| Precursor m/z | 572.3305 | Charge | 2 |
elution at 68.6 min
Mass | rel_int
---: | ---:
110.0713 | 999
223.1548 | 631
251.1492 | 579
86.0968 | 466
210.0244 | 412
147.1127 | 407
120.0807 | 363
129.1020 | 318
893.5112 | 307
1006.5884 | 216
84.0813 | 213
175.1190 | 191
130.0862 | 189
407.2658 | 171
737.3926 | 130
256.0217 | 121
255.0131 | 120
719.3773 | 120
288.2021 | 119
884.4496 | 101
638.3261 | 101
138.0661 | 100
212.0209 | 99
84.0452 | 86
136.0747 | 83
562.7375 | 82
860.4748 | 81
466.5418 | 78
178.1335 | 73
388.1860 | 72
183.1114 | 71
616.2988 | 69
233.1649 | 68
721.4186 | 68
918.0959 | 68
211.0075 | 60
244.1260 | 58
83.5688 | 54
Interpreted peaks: y1 147.1127; y3 407.2658; y6 721.4186; y8 893.5112; y9 1006.5884; b2 251.1492; b6 638.3261; b7 737.3926; b8 884.4496; y1-H2O 129.1020; y1-NH3 130.0862; b7-H2O 719.3773; a2 223.1548; Imm-K-NH3 84.0813; Imm-L/I 86.0968; Imm-H 110.0713; Imm-F 120.0807
Top candidate: HLTANTVFIK [very strong, 99%]
Theoretical neutral mass: 1142.6448 Da | Error: +1.4 ppm

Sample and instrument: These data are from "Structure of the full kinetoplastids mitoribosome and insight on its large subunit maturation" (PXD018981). Species in the dataset: Leishmania tarentolae and Trypanosoma cruzi cruzi. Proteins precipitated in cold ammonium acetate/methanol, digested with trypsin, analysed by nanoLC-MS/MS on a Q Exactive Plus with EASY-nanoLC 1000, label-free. Peptides were produced with trypsin as the protease.